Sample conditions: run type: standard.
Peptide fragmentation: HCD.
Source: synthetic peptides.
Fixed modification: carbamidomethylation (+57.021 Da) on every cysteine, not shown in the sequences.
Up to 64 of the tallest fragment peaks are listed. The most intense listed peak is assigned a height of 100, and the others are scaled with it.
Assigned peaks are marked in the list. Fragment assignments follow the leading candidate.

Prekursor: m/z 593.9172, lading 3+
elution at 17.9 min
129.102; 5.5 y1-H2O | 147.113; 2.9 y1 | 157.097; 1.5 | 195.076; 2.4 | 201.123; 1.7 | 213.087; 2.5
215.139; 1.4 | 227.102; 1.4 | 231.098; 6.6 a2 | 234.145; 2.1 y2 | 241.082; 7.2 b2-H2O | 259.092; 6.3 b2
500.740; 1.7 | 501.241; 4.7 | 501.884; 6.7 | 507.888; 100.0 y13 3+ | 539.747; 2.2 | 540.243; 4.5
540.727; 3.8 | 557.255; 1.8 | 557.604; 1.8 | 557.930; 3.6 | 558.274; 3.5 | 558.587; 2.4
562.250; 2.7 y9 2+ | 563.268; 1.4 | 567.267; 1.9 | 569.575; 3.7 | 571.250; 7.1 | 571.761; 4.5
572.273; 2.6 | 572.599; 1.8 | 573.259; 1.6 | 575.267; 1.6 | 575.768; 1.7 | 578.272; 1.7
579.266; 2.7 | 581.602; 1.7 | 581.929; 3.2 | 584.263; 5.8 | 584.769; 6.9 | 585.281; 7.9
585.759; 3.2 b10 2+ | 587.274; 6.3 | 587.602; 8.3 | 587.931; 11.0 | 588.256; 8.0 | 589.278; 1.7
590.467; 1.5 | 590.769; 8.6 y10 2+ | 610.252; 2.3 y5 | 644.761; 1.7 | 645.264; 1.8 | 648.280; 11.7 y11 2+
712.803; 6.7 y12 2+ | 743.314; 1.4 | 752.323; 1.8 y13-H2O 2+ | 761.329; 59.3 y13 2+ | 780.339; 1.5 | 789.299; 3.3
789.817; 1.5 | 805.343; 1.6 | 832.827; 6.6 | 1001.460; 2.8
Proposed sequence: EEPEDGDREICSESK [99%]
Bond coverage: 8 of 14